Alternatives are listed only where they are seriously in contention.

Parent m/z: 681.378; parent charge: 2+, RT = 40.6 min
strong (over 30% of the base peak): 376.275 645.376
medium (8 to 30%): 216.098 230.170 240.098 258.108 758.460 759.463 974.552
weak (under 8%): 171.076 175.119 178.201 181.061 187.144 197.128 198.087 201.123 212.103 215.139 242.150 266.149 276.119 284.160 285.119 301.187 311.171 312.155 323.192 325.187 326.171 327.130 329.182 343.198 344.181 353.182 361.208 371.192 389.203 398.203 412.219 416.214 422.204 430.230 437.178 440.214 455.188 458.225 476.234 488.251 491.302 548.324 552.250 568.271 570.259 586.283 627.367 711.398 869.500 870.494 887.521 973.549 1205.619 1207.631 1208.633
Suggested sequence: SSTLSQLPGDK(tmt) (confidence 0.99)
Modified residues: a TMT 6/10/11-plex tag on K11
Theoretical neutral mass: 1360.7401 Da
Bond coverage: 8 of 10
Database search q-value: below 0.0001
Protein: C-Jun-amino-terminal kinase-interacting protein 4 (Spag9, Q58A65)
Taxon: Mus musculus
Neutral mass: 1360.741 Da
Stretches of unproven order: S1-T3
Peaks accounted for: 187.144 = int TL-CO; 197.128 = int TL-H2O; 198.087 = int SQ-H2O; 201.123 = int LS; 215.139 = int TL; 216.098 = int SQ; 230.170 = cleaved tag; 242.150 = int QL; 258.108 = b3-H2O; 276.119 = b3; 311.171 = int LSQ-H2O; 329.182 = int LSQ; 361.208 = a4; 371.192 = b4-H2O; 376.275 = y1; 389.203 = b4; 430.230 = int TLSQ; 458.225 = b5-H2O; 476.234 = b5; 491.302 = y2; 548.324 = y3; 586.283 = b6-H2O; 627.367 = y4-H2O; 645.376 = y4; 758.460 = y5; 869.500 = y6-NH3; 973.549 = y7

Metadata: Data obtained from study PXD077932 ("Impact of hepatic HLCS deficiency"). The analysed material came from Mus musculus. Recorded for this sample: run type: fraction series; material: liver; genotype: Hlcs floxed; time: 24 h fasted; tmt mix: eGFP-injected control and iCre-injected Hlcs liver knockout; fraction: 23. Enzyme used for proteolysis: trypsin. Instrument: Orbitrap Fusion Lumos (fragmentation by HCD).